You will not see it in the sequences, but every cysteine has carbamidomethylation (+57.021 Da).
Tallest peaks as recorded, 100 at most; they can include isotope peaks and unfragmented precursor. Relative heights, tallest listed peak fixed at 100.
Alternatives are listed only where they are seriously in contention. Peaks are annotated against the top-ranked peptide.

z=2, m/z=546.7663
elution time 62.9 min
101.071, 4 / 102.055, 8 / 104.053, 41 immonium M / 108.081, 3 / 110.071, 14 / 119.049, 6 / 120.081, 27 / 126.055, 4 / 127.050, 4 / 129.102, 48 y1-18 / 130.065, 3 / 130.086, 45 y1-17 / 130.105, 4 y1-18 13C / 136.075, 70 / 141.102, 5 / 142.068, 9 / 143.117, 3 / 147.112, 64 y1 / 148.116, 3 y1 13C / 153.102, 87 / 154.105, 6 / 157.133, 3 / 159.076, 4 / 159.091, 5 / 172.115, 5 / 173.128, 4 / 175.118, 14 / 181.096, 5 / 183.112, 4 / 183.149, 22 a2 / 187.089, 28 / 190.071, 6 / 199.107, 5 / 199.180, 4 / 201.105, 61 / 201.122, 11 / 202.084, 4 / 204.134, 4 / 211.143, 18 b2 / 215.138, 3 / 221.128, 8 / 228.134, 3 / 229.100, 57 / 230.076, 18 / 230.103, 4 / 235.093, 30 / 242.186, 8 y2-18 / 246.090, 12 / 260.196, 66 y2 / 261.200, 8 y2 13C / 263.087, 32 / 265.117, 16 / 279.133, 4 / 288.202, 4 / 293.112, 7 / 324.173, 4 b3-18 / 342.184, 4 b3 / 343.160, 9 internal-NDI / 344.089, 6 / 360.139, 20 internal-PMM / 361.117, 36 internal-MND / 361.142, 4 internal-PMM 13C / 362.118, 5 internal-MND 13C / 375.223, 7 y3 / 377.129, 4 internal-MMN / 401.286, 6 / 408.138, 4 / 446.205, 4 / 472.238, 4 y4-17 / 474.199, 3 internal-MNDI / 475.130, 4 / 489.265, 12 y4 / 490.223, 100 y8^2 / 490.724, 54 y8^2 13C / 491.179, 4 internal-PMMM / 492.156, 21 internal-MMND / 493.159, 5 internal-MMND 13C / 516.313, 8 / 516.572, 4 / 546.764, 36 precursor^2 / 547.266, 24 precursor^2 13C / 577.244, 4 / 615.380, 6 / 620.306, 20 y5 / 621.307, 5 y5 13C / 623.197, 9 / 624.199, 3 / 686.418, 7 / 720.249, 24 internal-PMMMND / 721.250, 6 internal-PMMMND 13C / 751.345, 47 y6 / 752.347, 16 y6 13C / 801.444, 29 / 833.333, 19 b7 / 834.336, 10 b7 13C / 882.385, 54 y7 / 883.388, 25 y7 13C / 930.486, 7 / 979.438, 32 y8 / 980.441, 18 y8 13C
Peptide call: IPMMMNDIK - 0.99
Mods: none
Formula: C46H81N11O13S3
Precursor mass error: +0.3 ppm
Backbone bonds with an ion: 8 of 8
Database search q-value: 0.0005
Order not shown by the fragments: none

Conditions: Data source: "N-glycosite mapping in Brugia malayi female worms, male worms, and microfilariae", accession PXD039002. This one is from Brugia malayi. Conditions of this sample: material: microfilariae; time: microfilariae; treatment: PNGase F deglycosylation in 18O water; extract: total tryptic peptides (no enrichment). The digesting enzyme was trypsin. Mass spectrometer: Q Exactive. Fragmentation method: HCD.